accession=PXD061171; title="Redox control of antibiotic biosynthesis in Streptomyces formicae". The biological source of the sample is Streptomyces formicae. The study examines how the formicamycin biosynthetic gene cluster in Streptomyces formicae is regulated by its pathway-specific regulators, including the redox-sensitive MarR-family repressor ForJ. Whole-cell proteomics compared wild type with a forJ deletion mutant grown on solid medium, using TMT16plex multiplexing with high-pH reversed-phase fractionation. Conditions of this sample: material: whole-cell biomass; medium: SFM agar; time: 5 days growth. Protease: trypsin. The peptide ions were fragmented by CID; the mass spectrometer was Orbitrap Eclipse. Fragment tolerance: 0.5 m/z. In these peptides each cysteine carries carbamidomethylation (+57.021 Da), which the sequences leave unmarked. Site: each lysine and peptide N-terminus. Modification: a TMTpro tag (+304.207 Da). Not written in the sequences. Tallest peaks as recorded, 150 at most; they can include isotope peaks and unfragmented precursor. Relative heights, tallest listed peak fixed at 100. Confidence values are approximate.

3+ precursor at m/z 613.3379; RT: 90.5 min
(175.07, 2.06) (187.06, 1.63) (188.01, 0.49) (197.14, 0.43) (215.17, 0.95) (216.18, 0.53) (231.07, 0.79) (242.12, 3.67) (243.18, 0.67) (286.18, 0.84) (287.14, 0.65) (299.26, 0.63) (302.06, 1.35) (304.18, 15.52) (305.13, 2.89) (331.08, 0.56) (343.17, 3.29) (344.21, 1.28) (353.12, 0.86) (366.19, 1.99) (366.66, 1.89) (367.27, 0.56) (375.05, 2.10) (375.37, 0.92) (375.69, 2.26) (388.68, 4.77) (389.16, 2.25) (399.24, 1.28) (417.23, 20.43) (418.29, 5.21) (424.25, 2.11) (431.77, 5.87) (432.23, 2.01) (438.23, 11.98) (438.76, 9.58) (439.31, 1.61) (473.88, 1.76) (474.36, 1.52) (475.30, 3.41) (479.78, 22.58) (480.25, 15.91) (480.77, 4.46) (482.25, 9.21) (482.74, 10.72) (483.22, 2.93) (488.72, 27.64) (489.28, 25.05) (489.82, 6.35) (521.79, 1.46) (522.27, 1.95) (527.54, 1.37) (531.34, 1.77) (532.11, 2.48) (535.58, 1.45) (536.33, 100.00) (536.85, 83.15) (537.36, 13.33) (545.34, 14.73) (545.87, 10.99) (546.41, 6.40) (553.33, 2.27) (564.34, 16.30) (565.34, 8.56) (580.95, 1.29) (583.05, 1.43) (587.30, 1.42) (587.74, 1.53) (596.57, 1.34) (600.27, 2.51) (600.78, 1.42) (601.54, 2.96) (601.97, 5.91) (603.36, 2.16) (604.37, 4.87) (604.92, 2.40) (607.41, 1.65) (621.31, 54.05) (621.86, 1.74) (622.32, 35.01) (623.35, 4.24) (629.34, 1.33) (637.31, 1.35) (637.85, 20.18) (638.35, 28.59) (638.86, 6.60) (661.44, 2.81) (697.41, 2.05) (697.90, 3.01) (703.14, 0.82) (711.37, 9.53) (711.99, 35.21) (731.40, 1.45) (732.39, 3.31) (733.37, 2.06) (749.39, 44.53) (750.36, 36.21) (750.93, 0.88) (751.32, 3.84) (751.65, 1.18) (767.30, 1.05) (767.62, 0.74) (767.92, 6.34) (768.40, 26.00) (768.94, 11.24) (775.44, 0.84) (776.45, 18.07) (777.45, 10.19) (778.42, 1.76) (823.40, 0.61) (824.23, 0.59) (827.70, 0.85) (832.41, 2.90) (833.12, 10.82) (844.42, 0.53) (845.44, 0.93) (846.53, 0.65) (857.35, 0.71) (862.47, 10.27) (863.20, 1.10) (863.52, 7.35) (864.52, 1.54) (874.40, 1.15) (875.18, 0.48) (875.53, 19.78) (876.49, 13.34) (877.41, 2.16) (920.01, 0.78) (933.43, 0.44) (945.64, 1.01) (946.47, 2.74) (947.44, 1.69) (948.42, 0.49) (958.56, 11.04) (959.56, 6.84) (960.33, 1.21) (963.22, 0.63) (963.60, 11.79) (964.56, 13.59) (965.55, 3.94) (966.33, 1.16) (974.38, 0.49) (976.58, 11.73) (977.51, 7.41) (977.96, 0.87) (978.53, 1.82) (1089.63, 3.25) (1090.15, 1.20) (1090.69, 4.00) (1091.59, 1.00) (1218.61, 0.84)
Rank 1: GIADDVTLQGFLER
Estimated probability: 0.99
Formula: C75[13C]7H133N19[15N]2O26; Theoretical neutral mass: 1836.9906 Da; Mass error: +0.7 ppm; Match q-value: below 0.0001; Protein: S-adenosylhomocysteine deaminase, Methylthioadenosine deaminase (KY5_1475, A0A291Q4R5); Residues: 90-103; Organism: Streptomyces formicae; Measured neutral mass: 1836.992 Da
Fragment assignments: 175.07 [y1] | 304.18 [y2] | 417.23 [y3] | 564.34 [y4] | 621.31 [y5] | 749.39 [y6] | 862.47 [y7] | 431.77 [y7^2] | 963.60 [y8] | 482.74 [y8^2] | 475.30 [b2] | 661.44 [b4] | 776.45 [b5] | 875.53 [b6] | 438.23 [b6^2] | 976.58 [b7] | 488.72 [b7^2] | 1089.63 [b8] | 545.34 [b8^2] | 711.37 [b11^2] | 768.40 [b12^2] | 603.36 [y5-H2O] | 604.37 [y5-NH3] | 732.39 [y6-NH3] | 946.47 [y8-NH3] | 958.56 [b7-H2O] | 479.78 [b7-H2O^2] | 536.33 [b8-H2O^2] | 637.85 [b10^2 or y11-H2O^2] | 418.29 [y3 M+1] | 733.37 [y6-NH3 M+1] | 777.45 [b5 M+1] | 876.49 [b6 M+1] | 947.44 [y8-NH3 M+1] | 959.56 [b7-H2O M+1] | 977.51 [b7 M+1]